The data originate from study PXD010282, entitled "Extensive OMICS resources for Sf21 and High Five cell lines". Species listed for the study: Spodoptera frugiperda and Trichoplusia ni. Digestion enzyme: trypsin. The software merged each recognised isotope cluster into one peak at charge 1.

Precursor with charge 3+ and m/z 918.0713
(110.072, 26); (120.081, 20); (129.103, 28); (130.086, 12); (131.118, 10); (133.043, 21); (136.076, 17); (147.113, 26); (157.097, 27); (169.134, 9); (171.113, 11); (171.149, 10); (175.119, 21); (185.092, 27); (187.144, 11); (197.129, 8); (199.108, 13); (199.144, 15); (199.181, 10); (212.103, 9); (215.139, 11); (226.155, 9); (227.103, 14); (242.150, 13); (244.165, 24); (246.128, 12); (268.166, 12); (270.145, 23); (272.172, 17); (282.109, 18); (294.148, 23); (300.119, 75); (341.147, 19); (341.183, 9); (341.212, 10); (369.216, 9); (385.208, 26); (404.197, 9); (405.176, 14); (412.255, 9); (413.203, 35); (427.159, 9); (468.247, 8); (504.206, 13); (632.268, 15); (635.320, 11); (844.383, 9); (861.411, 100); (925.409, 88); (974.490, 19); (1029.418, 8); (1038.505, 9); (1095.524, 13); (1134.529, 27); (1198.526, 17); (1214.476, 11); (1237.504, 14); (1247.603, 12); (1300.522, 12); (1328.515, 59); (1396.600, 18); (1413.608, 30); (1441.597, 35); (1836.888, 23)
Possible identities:
1. PSDLMNMQHC(cam)NLLC(cam)LPENYQM(ox)K | 99%
Chemical formula: C114H182N32O37S5
Matched intensity: 68%
Backbone bonds with an ion: 10 of 21
Peak identities: y(7)-CH4SO at 861.411, y(7) at 925.409, b(3) at 300.119, b(11) at 1328.515, b(12) at 1441.597, b(4) at 413.203, a(12) at 1413.608, y(1)-H2O at 129.103, b(2) at 185.092, a(2) at 157.097, y(9)-CH4SO at 1134.529, y(1) at 147.113, imm H at 110.072, a(4) at 385.208, y(2) at 294.148, imm C(cam) at 133.043, y(8)-CH4SO at 974.490, int. PEN at 341.147, b(3)-H2O at 282.109, imm Y at 136.076, y(9) at 1198.526, int. PENYQ at 632.268, int. PE at 227.103, y(3)-NH3 at 405.176, int. PE-CO at 199.108, int. PENY at 504.206, y(1)-NH3 at 130.086, a(11) at 1300.522, y(10)-CH4SO at 1247.603, b(10) at 1214.476, y(5)-CH4SO at 635.320, y(3)-H2O at 404.197